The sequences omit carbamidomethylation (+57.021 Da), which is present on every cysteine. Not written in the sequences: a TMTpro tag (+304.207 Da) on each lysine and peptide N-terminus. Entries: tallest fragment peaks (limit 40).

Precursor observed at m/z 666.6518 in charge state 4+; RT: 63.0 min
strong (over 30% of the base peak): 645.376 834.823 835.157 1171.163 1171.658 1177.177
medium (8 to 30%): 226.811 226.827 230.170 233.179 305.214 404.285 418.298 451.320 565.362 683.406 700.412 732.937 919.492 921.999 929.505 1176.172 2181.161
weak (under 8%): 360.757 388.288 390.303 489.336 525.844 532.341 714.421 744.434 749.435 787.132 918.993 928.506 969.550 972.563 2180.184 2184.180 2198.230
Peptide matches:
1) LAEKWEVSKDNK (fairly high, 95%)
Modified residues: only the fixed ones
Monoisotopic mass: 2662.5800 Da
Error: -0.7 ppm
Protein match: ABC-type Dipeptide transport protein, periplasmic (dppA, Q6MQU9)
Location: 80-91
Observed mass: 2662.578 Da
Residues whose order the peaks leave open: E3-K4, S8-D10
Matched peaks: 305.21 (whole tag) | 390.30 (a1) | 418.30 (b1) | 451.32 (y1) | 489.34 (b2) | 525.84 (b4++) | 565.36 (y2) | 683.41 (b6++) | 700.41 (b10+++) | 714.42 (y7++) | 732.94 (b7++) | 749.44 (y11+++)

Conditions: In terms of species, the sample is from Bdellovibrio bacteriovorus HD100. Enzyme: trypsin. Measurements were performed with Orbitrap Fusion Lumos as the instrument.